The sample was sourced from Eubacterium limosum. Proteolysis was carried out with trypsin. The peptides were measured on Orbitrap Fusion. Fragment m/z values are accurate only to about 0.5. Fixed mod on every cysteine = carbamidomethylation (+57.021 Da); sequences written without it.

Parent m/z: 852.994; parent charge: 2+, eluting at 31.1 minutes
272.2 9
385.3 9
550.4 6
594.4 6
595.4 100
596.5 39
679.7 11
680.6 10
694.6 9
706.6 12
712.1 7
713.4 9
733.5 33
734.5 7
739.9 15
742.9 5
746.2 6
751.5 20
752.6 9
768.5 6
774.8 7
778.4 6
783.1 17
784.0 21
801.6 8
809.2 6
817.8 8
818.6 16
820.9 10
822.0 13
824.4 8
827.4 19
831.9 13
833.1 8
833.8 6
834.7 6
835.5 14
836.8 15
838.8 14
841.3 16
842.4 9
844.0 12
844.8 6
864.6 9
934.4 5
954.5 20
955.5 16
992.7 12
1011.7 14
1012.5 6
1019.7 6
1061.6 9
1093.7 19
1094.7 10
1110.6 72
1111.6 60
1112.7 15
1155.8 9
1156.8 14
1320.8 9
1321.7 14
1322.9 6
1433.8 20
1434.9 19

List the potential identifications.
VAHELYQLGVPIIPR - secure

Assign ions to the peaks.
m/z 272.2: y(2)
m/z 385.3: y(3)
m/z 550.4: b(5)
m/z 595.4: y(5)
m/z 596.5: y(5) isotope
m/z 694.6: y(6)
m/z 713.4: b(6)
m/z 751.5: y(7)
m/z 752.6: y(7) isotope
m/z 824.4: b(7)-NH3
m/z 841.3: b(7)
m/z 842.4: b(7) isotope
m/z 844.0: precursor-H2O^2+
m/z 864.6: y(8)
m/z 954.5: b(8)
m/z 992.7: y(9)
m/z 1110.6: b(10)
m/z 1111.6: b(10) isotope
m/z 1155.8: y(10)
m/z 1320.8: b(12)
m/z 1433.8: b(13)
m/z 1434.9: b(13) isotope

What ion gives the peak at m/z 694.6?
The peak at m/z 694.6 is the ion y(6), which here means the last 6 residues (VPIIPR), charge 1+.

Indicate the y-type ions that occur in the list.
y2, y3, y5, y6, y7, y8, y9 and y10.